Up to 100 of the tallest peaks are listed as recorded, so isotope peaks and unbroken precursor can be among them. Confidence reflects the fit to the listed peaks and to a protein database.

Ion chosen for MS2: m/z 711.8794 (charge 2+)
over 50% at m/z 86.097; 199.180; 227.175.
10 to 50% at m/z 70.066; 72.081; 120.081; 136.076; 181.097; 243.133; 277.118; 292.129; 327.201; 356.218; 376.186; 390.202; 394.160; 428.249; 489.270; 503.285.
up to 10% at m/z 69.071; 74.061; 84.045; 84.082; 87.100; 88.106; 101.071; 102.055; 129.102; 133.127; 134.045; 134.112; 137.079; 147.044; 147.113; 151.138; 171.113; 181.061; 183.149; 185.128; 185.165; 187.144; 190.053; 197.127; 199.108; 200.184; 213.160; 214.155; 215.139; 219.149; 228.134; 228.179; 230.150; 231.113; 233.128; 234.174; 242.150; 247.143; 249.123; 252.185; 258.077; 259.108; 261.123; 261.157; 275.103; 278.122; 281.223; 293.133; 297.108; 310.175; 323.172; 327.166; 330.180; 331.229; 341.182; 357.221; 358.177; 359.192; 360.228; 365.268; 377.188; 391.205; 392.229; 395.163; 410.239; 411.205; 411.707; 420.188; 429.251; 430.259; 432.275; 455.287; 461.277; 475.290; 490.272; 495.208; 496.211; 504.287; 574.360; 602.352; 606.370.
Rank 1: IIEFVPTKTPYD (confidence 0.98)
Mods: none; Mass error: +0.0 ppm; Matched intensity: 83%; Precursor neutral mass: 1421.744 Da
What each peak is: 134.045 (y1) | 297.108 (y2) | 394.160 (y3) | 495.208 (y4) | 411.205 (y7 2+) | 227.175 (b2) | 356.218 (b3) | 503.285 (b4) | 602.352 (b5) | 199.180 (a2) | 475.290 (a4) | 574.360 (a5) | 171.113 (internal PT-CO) | 181.097 (internal PT-H2O) | 197.127 (internal VP) | 199.108 (internal PT) | 215.139 (internal IE-CO) | 219.149 (internal FV-CO) | 230.150 (internal TK) | 233.128 (internal PY-CO) | 243.133 (internal IE) | 247.143 (internal FV) | 249.123 (internal EF-CO) | 259.108 (internal EF-H2O) | 261.123 (internal PY) | 277.118 (internal EF) | 327.201 (internal PTK) | 358.177 (internal EFV-H2O) | 376.186 (internal EFV) | 390.202 (internal IEF) | 428.249 (internal PTKT) | 489.270 (internal IEFV) | 70.066 (Imm-P) | 72.081 (Imm-V) | 74.061 (Imm-T) | 84.045 (Imm-E-H2O) | 84.082 (Imm-K-NH3) | 86.097 (Imm-L/I) | 102.055 (Imm-E) | 120.081 (Imm-F) | 136.076 (Imm-Y) | 87.100 (Imm-L/I isotope) | 137.079 (Imm-Y isotope) | 200.184 (a2 isotope) | 228.179 (b2 isotope) | 278.122 (internal EF isotope) | 357.221 (b3 isotope) | 377.188 (internal EFV isotope) | 391.205 (internal IEF isotope) | 395.163 (y3 isotope) | 411.707 (y7 2+ isotope) | 429.251 (internal PTKT isotope) | 430.259 (internal PTKT 2nd isotope) | 490.272 (internal IEFV isotope) | 496.211 (y4 isotope) | 504.287 (b4 isotope)

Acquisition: Taxonomy: Homo sapiens. The sample: method: BioID (BirA* proximity labelling, streptavidin pulldown); treatment: bait MCM6. Tandem mass spectra were obtained by HCD.